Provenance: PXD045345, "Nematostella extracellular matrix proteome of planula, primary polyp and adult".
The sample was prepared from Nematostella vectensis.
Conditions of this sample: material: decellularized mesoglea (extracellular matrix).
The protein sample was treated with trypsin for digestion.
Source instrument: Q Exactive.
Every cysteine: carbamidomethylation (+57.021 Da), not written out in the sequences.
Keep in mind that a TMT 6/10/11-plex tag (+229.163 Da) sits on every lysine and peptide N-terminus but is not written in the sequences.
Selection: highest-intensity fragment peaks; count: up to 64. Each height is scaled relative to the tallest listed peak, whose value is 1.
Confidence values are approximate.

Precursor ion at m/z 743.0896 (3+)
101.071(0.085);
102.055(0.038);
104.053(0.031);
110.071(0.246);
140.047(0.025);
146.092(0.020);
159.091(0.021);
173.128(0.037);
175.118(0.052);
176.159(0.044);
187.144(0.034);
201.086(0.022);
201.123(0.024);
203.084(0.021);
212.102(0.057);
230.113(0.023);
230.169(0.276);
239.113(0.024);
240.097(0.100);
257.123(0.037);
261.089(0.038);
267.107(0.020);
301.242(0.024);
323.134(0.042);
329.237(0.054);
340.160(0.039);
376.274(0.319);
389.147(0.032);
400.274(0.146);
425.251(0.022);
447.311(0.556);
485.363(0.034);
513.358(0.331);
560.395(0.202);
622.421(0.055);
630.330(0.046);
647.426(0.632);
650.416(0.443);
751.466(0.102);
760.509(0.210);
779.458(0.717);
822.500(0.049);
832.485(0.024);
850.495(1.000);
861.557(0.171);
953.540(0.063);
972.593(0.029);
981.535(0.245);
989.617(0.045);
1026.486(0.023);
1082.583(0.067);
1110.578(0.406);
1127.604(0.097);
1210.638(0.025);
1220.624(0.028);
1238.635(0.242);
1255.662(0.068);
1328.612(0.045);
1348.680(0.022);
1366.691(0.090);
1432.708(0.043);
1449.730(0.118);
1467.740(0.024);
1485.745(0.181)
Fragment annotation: 376.274 is y1 | 447.311 is y2 | 560.395 is y3 | 647.426 is y4 | 760.509 is y5 | 861.557 is y6 | 989.617 is y7 | 329.237 is b1 | 400.274 is b2 | 513.358 is b3 | 650.416 is b4 | 779.458 is b5 | 850.495 is b6 | 981.535 is b7 | 1110.578 is b8 | 1238.635 is b9 | 1366.691 is b10 | 1467.740 is b11 | 972.593 is y7-17 | 832.485 is b6-18 | 1220.624 is b9-18 | 1348.680 is b10-18 | 1449.730 is b11-18 | 301.242 is a1 | 485.363 is a3 | 622.421 is a4 | 751.466 is a5 | 822.500 is a6 | 953.540 is a7 | 1082.583 is a8 | 1210.638 is a9 | 173.128 is internal IS-28 | 201.086 is internal EA | 201.123 is internal IS | 203.084 is internal AM | 212.102 is internal QT-18 | 230.113 is internal QT | 239.113 is internal HE-28 | 257.123 is internal QQ | 261.089 is internal ME | 267.107 is internal HE | 389.147 is internal MEQ | 101.071 is immonium Q | 102.055 is immonium E | 104.053 is immonium M | 110.071 is immonium H | 230.169 is tag ion
Ranking:
  VAIHEAMEQQTISIAK	99%
Chemical formula: C92[13C]8H169N23[15N]2O29S; Precursor error: +1.0 ppm; Cleavages seen: 15 of 15; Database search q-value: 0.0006; From protein: DNA replication licensing factor MCM5 (NEMVEDRAFT_v1g238608, A7RIT1); Order not fixed by the main ion series: none